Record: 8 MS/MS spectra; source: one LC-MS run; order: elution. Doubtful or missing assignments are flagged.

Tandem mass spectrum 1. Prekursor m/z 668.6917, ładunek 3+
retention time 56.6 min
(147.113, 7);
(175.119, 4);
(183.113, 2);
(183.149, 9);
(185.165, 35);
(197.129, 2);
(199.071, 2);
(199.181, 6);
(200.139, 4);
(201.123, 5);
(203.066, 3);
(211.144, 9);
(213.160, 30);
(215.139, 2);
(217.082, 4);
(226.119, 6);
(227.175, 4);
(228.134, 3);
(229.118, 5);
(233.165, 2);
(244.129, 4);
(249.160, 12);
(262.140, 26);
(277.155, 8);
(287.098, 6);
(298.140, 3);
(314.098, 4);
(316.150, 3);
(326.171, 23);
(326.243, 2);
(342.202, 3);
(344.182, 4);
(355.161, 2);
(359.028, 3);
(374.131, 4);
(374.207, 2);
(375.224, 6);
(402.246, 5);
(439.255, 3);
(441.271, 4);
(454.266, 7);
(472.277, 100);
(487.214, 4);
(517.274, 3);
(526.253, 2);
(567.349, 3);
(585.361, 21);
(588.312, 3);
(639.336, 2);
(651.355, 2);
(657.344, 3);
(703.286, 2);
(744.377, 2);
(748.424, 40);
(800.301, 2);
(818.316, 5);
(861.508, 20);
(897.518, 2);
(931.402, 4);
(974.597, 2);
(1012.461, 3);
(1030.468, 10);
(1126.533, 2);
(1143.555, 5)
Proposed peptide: VLIDSESN(deam)GNLLYLPLDK (85%); alternatively VLIDSESNGN(deam)LLYLPLDK (10%)
Theoretical neutral mass: 2003.0463 Da; Precursor mass error: +3.5 ppm
Peak labels for the leading candidate:
  472.28 y4
  748.42 y6
  185.17 a2
  213.16 b2
  262.14 y2
  326.17 internal PLD
  585.36 y5
  861.51 y7
  249.16 internal LY-CO
  1030.47 b10
  183.15 internal LP-CO
  211.14 internal LP
  277.16 internal LY
  147.11 y1
  454.27 y4-H2O
  199.18 internal LI-CO
  375.22 y3
  287.10 internal N(deam)GN
  201.12 internal ID-CO
  229.12 internal ID
  1143.56 b11
  227.18 internal LI
  441.27 b4
  244.13 y2-H2O
  217.08 internal SE
  374.13 internal SN(deam)GN
  200.14 internal NL-CO
  203.07 internal DS
  342.20 internal LID
  439.26 internal LPLD
  567.35 y5-H2O
  316.15 internal IDS
  298.14 internal IDS-H2O
  1012.46 b10-H2O
  657.34 b6
  228.13 internal NL
  374.21 internal YLP
  639.34 b6-H2O
  199.07 internal SE-H2O
  974.60 y8
  1126.53 b11-NH3
  326.24 b3
  744.38 b7

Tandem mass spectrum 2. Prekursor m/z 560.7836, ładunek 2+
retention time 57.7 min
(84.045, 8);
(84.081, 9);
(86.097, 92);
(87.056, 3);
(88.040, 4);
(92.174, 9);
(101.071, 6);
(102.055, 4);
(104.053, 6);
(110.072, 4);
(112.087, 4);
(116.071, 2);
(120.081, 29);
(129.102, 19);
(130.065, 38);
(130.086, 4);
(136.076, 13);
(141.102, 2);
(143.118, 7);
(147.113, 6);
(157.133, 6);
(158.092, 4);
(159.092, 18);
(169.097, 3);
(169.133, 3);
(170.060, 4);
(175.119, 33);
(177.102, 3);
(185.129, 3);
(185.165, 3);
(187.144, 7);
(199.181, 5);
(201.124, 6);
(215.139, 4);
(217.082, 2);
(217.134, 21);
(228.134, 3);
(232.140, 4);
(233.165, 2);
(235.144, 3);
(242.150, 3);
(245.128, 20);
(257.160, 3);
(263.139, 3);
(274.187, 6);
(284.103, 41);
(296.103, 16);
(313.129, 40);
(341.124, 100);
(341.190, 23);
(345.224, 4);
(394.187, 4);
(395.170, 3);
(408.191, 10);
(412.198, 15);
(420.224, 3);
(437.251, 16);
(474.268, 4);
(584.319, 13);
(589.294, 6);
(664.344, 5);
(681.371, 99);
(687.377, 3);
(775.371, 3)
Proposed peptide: WN(-nh3)GVPFYVR (70%)
Peak labels:
  341.12 b3
  681.37 y5
  284.10 b2
  313.13 a3
  175.12 y1
  120.08 Imm-F
  341.19 y5++
  217.13 internal PF-CO
  245.13 internal PF
  159.09 Imm-W
  437.25 y3
  584.32 y4
  136.08 Imm-Y
  408.19 internal PFY
  274.19 y2
  664.34 y5-NH3
  112.09 Imm-R-NH3
  158.09 y1-NH3
  420.22 y3-NH3
  235.14 internal YV-CO
  257.16 y2-NH3
  263.14 internal YV

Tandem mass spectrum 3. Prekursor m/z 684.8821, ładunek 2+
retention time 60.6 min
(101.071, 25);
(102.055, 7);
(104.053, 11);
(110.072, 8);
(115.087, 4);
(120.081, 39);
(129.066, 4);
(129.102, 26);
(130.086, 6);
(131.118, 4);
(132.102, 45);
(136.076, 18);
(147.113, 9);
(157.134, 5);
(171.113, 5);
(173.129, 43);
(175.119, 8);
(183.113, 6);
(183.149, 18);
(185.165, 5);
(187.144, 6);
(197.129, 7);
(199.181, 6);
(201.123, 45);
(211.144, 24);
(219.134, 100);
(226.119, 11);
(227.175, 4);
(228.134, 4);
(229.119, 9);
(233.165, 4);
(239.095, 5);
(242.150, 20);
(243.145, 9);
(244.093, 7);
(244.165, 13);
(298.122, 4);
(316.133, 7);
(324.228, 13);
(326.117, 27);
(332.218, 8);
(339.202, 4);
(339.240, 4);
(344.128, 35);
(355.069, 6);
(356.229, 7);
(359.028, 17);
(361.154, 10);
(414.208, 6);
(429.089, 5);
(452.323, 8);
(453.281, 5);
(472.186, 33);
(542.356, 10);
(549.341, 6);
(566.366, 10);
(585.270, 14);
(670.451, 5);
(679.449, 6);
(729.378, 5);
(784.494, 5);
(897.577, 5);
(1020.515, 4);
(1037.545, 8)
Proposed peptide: C(cam)SLQ(-nh3)LNKPIISL (35%)
Peak labels:
  219.13 y2
  132.10 y1
  201.12 y2-H2O
  472.19 b4
  585.27 b5
  324.23 internal PII
  361.15 b3
  542.36 y5
  1037.55 b9
  452.32 internal KPII
  332.22 y3
  356.23 internal LNK
  414.21 b7++
  670.45 y6
  897.58 y8
  784.49 y7
  453.28 internal LNKP
  339.24 internal KPI
  1020.52 b9-NH3

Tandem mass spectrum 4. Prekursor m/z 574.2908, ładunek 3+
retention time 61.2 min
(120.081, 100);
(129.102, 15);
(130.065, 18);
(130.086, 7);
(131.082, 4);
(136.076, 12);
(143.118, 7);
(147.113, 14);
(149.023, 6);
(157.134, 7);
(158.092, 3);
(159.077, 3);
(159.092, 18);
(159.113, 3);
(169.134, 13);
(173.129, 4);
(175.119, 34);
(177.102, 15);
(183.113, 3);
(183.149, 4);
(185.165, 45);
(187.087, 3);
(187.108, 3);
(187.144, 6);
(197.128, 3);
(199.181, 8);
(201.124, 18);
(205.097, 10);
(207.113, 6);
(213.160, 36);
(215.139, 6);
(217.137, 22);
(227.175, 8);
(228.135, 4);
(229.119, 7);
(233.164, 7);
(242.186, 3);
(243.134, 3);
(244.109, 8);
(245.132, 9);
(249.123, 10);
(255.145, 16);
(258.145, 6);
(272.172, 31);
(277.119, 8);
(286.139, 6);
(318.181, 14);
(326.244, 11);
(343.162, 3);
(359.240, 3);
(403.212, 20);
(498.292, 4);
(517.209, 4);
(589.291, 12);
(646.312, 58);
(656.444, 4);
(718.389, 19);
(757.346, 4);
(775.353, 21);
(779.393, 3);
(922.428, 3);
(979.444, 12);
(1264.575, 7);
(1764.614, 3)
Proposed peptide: LVIMN(deam)GLGFEGWMPR (90%)
Theoretical neutral mass: 1719.8477 Da; Precursor mass error: +1.7 ppm
Peak labels:
  120.08 Imm-F
  646.31 y5
  185.17 a2
  213.16 b2
  175.12 y1
  272.17 y2
  217.14 internal IM-CO
  775.35 y6
  403.21 y3
  159.09 Imm-W
  255.15 y2-NH3
  177.10 internal GF-CO
  318.18 internal LGF
  589.29 y4
  979.44 y8
  326.24 b3
  205.10 internal GF
  249.12 internal FE-CO
  245.13 internal IM
  244.11 internal GW
  277.12 internal FE
  1264.58 y11
  286.14 internal N(deam)GL
  228.14 internal GLG
  757.35 y6-H2O
  343.16 internal N(deam)GLG
  158.09 y1-NH3
  922.43 y7

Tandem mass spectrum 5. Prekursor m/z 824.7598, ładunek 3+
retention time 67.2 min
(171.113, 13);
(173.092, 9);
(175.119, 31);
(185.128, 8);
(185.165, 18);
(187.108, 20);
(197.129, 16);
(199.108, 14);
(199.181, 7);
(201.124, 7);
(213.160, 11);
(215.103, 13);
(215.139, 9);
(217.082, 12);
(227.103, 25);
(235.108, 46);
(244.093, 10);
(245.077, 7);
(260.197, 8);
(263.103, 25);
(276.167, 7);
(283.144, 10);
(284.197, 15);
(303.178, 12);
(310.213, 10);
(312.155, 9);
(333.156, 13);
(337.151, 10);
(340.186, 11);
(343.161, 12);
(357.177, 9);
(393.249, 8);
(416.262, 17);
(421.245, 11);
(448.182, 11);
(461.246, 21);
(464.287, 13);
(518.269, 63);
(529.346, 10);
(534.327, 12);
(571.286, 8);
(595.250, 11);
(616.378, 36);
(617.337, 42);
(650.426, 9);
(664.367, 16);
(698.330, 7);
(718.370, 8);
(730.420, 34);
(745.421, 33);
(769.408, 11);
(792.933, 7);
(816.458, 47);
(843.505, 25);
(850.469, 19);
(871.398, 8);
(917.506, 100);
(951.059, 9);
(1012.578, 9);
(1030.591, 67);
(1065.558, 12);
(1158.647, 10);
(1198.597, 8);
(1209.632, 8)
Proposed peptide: DFGQFYLATGGGNILTAESLLQR picked at isotope +1 (98%)
Theoretical neutral mass: 2470.2492 Da
Peak labels:
  917.51 y8
  1030.59 y9
  816.46 y7
  235.11 a2
  616.38 y5
  745.42 y6
  175.12 y1
  263.10 b2
  416.26 y3
  197.13 internal LT-H2O
  333.16 internal FGQ
  303.18 y2
  217.08 internal ES
  448.18 b4
  595.25 b5
  529.35 y4
  173.09 internal AT
  215.14 internal LT
  1012.58 y9-H2O
  185.13 internal LA
  871.40 b7
  201.12 internal SL

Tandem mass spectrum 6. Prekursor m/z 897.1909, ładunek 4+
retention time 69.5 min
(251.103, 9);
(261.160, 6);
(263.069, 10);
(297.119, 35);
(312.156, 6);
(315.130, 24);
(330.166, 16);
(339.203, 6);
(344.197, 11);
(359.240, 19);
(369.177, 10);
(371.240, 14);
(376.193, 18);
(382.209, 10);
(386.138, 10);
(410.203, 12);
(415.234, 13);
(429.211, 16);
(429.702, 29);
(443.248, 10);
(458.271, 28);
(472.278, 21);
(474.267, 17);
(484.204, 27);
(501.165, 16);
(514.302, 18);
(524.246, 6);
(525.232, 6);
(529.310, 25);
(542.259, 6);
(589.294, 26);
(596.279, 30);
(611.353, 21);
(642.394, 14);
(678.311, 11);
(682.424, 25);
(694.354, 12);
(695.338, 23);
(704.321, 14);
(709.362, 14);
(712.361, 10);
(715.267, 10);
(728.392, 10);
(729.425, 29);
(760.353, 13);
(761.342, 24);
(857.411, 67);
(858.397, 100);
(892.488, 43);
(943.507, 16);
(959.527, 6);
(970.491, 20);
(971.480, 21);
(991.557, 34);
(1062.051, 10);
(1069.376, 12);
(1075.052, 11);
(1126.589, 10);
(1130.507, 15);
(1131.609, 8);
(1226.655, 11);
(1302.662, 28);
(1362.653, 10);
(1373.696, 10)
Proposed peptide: EANNLGIPVFAVVDTNSNPDGVDYIIPGN(deam)DDAIR (90%)
Theoretical neutral mass: 3584.7271 Da; Precursor mass error: +2.1 ppm
Peak labels:
  858.40 y8
  297.12 b3-H2O
  429.70 y8++
  484.20 internal PDGVD
  589.29 y5
  761.34 y7
  315.13 b3
  695.34 b7-NH3
  971.48 y9
  359.24 y3
  514.30 internal PVFAV
  474.27 y4
  704.32 y6
  415.23 internal PVFA
  694.35 b7-H2O
  344.20 internal PVF
  1126.59 b11
  369.18 internal PDGV
  712.36 b7
  1362.65 y12
  524.25 b5-H2O
  542.26 b5
  525.23 b5-NH3

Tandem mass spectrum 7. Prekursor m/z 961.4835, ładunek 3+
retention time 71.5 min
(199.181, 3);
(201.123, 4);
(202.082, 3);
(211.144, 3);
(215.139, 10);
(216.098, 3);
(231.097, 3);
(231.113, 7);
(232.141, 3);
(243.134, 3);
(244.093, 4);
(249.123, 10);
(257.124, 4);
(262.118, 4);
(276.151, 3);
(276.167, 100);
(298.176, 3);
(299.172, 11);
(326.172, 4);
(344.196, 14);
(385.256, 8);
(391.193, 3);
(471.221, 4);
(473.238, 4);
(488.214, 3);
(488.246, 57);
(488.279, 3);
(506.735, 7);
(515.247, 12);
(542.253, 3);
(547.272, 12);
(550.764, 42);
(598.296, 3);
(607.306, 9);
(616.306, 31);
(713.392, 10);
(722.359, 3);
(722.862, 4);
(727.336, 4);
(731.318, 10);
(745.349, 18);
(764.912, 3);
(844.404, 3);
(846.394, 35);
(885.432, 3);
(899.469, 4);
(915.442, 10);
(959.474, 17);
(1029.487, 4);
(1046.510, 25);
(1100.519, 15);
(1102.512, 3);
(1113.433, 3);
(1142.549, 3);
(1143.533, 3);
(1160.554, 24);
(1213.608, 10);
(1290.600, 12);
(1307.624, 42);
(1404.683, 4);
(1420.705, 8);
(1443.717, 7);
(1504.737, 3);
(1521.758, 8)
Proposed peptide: NTKEEELANALFTIFNSLTEQPDTR picked at isotope +1 (99%)
Theoretical neutral mass: 2880.4141 Da
Peak labels:
  276.17 y2
  488.25 y4
  550.76 b10++
  1307.62 y11
  846.39 y7
  616.31 y5
  1046.51 y9
  1160.55 y10
  745.35 y6
  959.47 y8
  1100.52 b10
  344.20 b3
  1290.60 y11-NH3
  515.25 b9++
  299.17 internal LAN
  249.12 internal FT
  731.32 b6
  1213.61 b11
  915.44 b8
  215.14 internal TI
  607.31 b11++
  1420.71 y12
  1521.76 y13
  231.11 internal FT-H2O
  506.74 b9-NH3++
  1443.72 b13-H2O
  257.12 internal ANA
  201.12 internal SL
  1029.49 b9
  471.22 y4-NH3
  262.12 internal FN
  473.24 b4
  727.34 y6-H2O
  722.86 b13-H2O++ M+1
  598.30 y5-H2O
  243.13 internal EL
  231.10 internal TE
  1143.53 y10-NH3
  1504.74 y13-NH3
  1142.55 y10-H2O
  216.10 b2
  391.19 y3
  844.40 b7
  202.08 internal NS
  722.36 b13-H2O++
  542.25 b10-NH3++

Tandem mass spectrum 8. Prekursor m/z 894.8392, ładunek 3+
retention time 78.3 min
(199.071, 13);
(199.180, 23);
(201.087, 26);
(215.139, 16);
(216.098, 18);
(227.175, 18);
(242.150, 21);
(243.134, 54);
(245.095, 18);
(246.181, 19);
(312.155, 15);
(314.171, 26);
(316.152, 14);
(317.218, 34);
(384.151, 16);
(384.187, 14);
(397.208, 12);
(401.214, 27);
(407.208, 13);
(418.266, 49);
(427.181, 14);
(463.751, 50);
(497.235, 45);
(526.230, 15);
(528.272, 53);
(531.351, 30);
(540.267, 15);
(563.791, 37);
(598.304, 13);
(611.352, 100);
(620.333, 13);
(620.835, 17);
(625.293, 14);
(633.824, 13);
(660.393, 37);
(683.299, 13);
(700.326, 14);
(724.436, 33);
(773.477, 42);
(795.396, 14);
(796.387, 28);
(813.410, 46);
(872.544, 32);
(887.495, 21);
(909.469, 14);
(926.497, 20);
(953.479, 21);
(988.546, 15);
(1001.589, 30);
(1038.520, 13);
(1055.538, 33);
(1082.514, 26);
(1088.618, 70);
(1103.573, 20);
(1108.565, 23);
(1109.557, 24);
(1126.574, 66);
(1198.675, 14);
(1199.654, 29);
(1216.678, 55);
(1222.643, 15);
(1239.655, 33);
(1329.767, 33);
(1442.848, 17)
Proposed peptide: QGTNIEGLLEAILLQSEVLELTAVK picked at isotope +1 (99%)
Theoretical neutral mass: 2680.4899 Da
Peak labels:
  1088.62 y10
  1126.57 b11
  1216.68 y11
  243.13 internal IE
  418.27 y4
  813.41 b8
  497.24 b5-NH3
  773.48 y7
  660.39 y6
  317.22 y3
  1329.77 y12
  1055.54 b10
  1239.66 b12
  872.54 y8
  531.35 y5
  1001.59 y9
  1199.65 y11-NH3
  796.39 b8-NH3
  314.17 internal LEA
  201.09 internal EA
  1109.56 b11-NH3
  199.18 internal LL-CO
  1108.57 b11-H2O
  242.15 internal LQ
  926.50 b9
  246.18 y2
  227.18 internal LL
  216.10 internal TN
  1442.85 y13
  215.14 internal LT
  384.15 b4-NH3
  700.33 b7
  909.47 b9-NH3
  795.40 b8-H2O
  316.15 internal SEV
  1198.68 y11-H2O
  625.29 b6-H2O
  683.30 b7-NH3

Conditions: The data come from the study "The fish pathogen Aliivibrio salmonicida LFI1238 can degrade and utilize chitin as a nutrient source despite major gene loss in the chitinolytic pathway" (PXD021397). The sample comes from Aliivibrio salmonicida LFI1238. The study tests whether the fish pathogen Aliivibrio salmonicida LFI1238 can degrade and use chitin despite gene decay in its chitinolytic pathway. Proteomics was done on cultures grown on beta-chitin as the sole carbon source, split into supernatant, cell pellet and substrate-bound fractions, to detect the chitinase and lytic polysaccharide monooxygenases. Sample details: strain: LFI1238; medium: minimal medium with 1% beta-chitin as sole carbon source; time: mid-exponential phase. The protease here was trypsin. Tandem mass spectra were obtained on Q Exactive by means of HCD fragmentation.